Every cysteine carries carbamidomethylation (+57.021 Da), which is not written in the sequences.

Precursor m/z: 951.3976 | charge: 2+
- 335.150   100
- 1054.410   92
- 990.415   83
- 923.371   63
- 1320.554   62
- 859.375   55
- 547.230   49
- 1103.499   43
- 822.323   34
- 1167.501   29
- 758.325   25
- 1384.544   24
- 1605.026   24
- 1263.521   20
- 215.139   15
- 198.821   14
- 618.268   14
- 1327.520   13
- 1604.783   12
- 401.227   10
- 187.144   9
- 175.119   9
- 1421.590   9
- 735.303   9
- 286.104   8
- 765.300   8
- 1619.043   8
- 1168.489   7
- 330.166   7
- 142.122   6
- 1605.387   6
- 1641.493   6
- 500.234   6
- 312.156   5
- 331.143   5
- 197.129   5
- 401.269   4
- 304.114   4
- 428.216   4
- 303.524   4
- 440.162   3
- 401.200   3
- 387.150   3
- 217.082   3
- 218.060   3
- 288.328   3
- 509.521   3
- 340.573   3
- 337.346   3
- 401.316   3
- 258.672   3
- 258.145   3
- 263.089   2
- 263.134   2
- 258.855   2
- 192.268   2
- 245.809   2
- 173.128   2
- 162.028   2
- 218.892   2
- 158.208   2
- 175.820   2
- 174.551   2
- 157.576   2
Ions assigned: 175.119 [y1], 187.144 [a2], 197.129 [b2-H2O], 215.139 [b2], 217.082 [TD internal], 218.060 [GC internal], 286.104 [TDS-H2O internal], 304.114 [TDS internal], 312.156 [b3-H2O], 330.166 [b3], 331.143 [GCI internal], 335.150 [y2], 500.234 [b5-H2O], 547.230 [y4], 618.268 [y5], 735.303 [b7], 758.325 [y7-CH4SO], 765.300 [y6], 822.323 [y7], 859.375 [y8-CH4SO], 923.371 [y8], 990.415 [y9-CH4SO], 1054.410 [y9], 1103.499 [y10-CH4SO], 1167.501 [y10], 1263.521 [y11-CH4SO], 1320.554 [y12-CH4SO], 1327.520 [y11], 1384.544 [y12], 1421.590 [y13-CH4SO]
Candidate: LTDSTGCIMTGM[Oxidation]APDCR (confidence 99%)
Mods: oxidation on M12
Precursor error: +1.0 ppm
Bonds covered: 13 of 16
From protein: Proteasome subunit alpha type-6 (A0A3Q0KVA6)
Residues: 73-89
Taxon: Schistosoma mansoni
Observed mass: 1900.781 Da

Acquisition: organism=Schistosoma mansoni. Conditions of this sample: material: esophageal fragment; time: adult, 45 days after mouse infection. Proteins were cut into peptides with trypsin.